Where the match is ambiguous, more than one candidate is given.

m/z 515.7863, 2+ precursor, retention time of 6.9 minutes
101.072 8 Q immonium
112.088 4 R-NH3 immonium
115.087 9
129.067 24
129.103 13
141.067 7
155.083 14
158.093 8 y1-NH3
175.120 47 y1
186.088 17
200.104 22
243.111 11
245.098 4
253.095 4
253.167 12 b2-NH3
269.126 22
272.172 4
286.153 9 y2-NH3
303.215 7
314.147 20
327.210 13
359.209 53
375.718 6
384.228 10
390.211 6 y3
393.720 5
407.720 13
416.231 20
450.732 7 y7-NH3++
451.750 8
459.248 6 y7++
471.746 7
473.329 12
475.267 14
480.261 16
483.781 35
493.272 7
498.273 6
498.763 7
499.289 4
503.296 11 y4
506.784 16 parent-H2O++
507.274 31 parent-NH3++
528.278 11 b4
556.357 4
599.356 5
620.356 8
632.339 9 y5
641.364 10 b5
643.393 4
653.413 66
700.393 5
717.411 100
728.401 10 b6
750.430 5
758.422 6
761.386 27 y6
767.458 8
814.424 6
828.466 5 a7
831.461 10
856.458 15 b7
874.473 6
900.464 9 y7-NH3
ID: LREELSQR
Confidence: almost certain
Formula: C42H75N15O15 | Monoisotopic mass: 1029.5567 Da | Precursor error: +1.3 ppm | Cleavages seen: 7 of 7 | Protein: MazG nucleotide pyrophosphohydrolase domain protein (DEACI_0533, A0A8S0W6J5) | Residues: 76-83 | Measured neutral mass: 1029.558 Da | Order taken from the database: none

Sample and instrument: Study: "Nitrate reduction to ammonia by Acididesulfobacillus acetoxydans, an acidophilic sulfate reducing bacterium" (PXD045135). The origin of the sample is Acididesulfobacillus acetoxydans. Conditions of this sample: strain: DSM 29876; material: cells; medium: anoxic basal medium with glycerol and yeast extract; time: mid-exponential phase; treatment: nitrate as electron acceptor (20 mM nitrate). Digest: trypsin. Instrument and fragmentation method: Orbitrap Exploris 480, HCD.